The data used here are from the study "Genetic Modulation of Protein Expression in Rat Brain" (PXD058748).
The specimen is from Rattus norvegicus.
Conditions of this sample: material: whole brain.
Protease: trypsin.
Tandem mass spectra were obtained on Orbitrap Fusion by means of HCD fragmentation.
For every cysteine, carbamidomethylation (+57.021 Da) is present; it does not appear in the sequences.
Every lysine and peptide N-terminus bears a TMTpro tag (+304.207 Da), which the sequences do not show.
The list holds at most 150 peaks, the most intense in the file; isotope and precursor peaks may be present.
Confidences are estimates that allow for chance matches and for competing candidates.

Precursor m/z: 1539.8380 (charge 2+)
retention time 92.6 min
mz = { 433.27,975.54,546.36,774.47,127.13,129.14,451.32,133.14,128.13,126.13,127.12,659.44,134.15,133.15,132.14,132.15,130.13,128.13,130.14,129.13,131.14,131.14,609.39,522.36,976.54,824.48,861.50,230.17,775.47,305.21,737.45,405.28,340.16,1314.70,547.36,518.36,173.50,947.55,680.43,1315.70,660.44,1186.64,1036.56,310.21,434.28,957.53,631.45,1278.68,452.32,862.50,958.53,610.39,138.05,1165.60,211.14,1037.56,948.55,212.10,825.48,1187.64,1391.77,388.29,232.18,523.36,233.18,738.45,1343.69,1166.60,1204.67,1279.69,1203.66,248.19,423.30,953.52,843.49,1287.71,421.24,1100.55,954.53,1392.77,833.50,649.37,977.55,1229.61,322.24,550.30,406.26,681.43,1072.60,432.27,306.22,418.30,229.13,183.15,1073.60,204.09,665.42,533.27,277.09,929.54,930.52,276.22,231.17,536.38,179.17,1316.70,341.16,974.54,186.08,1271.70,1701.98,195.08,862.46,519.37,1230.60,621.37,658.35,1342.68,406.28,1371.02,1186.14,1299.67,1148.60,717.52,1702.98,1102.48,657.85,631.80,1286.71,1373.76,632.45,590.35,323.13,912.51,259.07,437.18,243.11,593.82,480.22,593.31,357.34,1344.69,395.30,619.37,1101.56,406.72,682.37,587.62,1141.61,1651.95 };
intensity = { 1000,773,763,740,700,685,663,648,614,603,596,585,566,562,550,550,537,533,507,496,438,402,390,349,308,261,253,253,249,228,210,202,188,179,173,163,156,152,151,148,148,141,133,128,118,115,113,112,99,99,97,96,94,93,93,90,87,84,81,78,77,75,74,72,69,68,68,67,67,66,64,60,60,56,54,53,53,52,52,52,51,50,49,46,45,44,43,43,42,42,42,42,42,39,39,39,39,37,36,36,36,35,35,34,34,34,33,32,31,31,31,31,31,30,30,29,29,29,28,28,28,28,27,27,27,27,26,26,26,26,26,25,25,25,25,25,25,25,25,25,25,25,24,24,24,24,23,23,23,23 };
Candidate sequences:
1. QLIDSNPNQPLVILEM(+15.99)ESGASAK	99%
Calculated monoisotopic mass: 3077.6564 Da | Explained intensity: 89% | Bond coverage: 19 of 22 | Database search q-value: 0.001 | Order taken from the database: P10-I13
Fragment annotation: tag reporter (126.13), tag reporter (127.12), tag reporter (127.13), tag reporter (128.13), tag reporter (128.13), tag reporter (129.13), tag reporter (129.14), tag reporter (130.13), tag reporter (130.14), tag reporter (131.14), tag reporter (131.14), tag reporter (132.14), tag reporter (132.15), tag reporter (133.14), tag reporter (133.15), tag reporter (134.15), internal-PL-CO (183.15), internal-PL (211.14), internal-NP (212.10), internal-NQ (243.11), internal-EM(+15.99)-H2O (259.07), internal-EM(+15.99) (277.09), intact tag (305.21), intact tag iso1 (306.22), internal-PLV (310.21), internal-PNQ (340.16), internal-PNQ iso1 (341.16), a1+ (405.28), a1+ iso1 (406.28), internal-PLVI (423.30), b1+ (433.27), b1+ iso1 (434.28), y1+ (451.32), y1+ iso1 (452.32), a2+ (518.36), a2+ iso1 (519.37), y2+ (522.36), y2+ iso1 (523.36), internal-PLVIL (536.38), b2+ (546.36), b2+ iso1 (547.36), internal-PNQPL (550.30), y3+ (609.39), y3+ iso1 (610.39), a3+ (631.45), a3+ iso1 (632.45), internal-PNQPLV (649.37), b3+ (659.44), b3+ iso1 (660.44), internal-PLVILE (665.42), y4+ (680.43), y4+ iso1 (681.43), y5+ (737.45), y5+ iso1 (738.45), b4+ (774.47), b4+ iso1 (775.47), y6+ (824.48), y6+ iso1 (825.48), a5+ (833.50), b5-H2O+ (843.49), b5+ (861.50), b5+ iso1 (862.50), a6+ (947.55), a6+ iso1 (948.55), y7+ (953.52), y7+ iso1 (954.53), b6-H2O+ (957.53), b6-H2O+ iso1 (958.53), b6+ (975.54), b6+ iso1 (976.54), b6+ iso2 (977.55), y8-CH4SO+ (1036.56), y8-CH4SO+ iso1 (1037.56), b7+ (1072.60), b7+ iso1 (1073.60), y8+ (1100.55), y8+ iso1 (1101.56), y9-CH4SO+ (1165.60), y9-CH4SO+ iso1 (1166.60), b8+ (1186.64), b8+ iso1 (1187.64), y9+ (1229.61), y9+ iso1 (1230.60), y10-CH4SO+ (1278.68), y10-CH4SO+ iso1 (1279.69), a9+ (1286.71), b9+ (1314.70), b9+ iso1 (1315.70), b9+ iso2 (1316.70), y10+ (1342.68), y11-CH4SO+ (1391.77), y11-CH4SO+ iso1 (1392.77)